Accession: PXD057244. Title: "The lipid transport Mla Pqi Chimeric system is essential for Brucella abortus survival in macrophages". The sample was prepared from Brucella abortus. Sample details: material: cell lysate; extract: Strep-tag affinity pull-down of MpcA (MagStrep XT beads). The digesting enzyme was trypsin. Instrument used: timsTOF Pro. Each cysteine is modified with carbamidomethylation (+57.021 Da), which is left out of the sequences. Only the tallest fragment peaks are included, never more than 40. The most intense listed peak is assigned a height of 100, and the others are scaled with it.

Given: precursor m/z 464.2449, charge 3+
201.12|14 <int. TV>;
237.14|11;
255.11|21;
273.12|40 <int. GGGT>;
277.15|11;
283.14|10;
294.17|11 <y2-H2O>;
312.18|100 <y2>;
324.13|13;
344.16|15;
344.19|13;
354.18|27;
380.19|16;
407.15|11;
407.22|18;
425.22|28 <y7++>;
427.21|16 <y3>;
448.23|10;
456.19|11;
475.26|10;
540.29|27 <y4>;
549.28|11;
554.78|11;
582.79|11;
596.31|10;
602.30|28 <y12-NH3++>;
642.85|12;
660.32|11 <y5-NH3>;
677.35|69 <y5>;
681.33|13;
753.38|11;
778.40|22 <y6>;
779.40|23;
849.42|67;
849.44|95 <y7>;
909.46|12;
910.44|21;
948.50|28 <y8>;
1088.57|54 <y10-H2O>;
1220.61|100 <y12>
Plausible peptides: {"GLGGGTVATHLDHR": 0.99}
Calculated mass: 1389.7113 Da
Share of listed intensity explained: 62%
Backbone bonds with an ion: 8 of 13
Protein: 3-phosphoshikimate 1-carboxyvinyltransferase (aroA, P0C100)
Taxon: Brucella abortus
Neutral mass: 1389.713 Da